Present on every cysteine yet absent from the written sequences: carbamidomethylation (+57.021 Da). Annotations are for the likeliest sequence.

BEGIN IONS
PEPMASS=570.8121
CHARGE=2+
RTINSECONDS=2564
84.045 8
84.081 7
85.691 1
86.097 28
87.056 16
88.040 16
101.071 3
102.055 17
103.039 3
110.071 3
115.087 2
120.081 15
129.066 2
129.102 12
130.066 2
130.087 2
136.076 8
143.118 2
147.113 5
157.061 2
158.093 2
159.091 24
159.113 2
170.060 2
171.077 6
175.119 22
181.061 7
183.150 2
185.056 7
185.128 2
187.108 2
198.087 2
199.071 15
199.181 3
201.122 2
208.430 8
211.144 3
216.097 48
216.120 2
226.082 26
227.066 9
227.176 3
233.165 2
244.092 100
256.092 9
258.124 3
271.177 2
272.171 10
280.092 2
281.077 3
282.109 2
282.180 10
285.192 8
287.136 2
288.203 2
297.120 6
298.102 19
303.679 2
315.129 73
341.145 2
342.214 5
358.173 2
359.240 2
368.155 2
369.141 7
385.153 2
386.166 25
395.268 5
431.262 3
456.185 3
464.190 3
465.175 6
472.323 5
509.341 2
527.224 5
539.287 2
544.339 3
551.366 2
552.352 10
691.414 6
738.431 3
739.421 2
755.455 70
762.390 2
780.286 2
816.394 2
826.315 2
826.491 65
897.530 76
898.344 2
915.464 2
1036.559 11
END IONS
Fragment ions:
175.119: y1 +R
288.203: y2 +L
359.240: y3 +A
472.323: y4 +L
285.192: y5^2+ +P
755.455: y6 +W
826.491: y7 +A
897.530: y8 +A
244.092: b2 +NE
315.129: b3 +A
386.166: b4 +A
158.093: y1-17
271.177: y2-17
342.214: y3-17
552.352: y5-17
738.431: y6-17
226.082: b2-18
227.066: b2-17
297.120: b3-18
298.102: b3-17
368.155: b4-18
369.141: b4-17
87.056: a1
216.097: a2
287.136: a3
358.173: a4
183.150: PL-28 internal
185.128: LA internal
211.144: PL internal
258.124: AW internal
282.180: PLA internal
395.268: PLAL internal
84.045: Imm-E-18
86.097: Imm-L/I
102.055: Imm-E
159.091: Imm-W
Likeliest peptide: NEAAWPLALR
Chance of being right: 99%
Close rivals: none
Modifications: none
Elemental formula: C52H81N15O14
Theoretical neutral mass: 1139.6087 Da
Mass error: +0.8 ppm
Backbone bonds with an ion: 8 of 9
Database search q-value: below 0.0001
Neutral mass: 1139.610 Da
Order taken from the database: N1-E2

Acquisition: Biological source: Burkholderia sp. H5.7(2011). Sample details: strain: SRS-46; genome: SAMN08567954; material: cells; treatment: untreated (no uranium); dose: 0 µM uranium; time: 1 day; medium: 4 M medium with 0.04% yeast extract. Proteins were cut into peptides with trypsin. The experiment used Q Exactive as its mass spectrometer.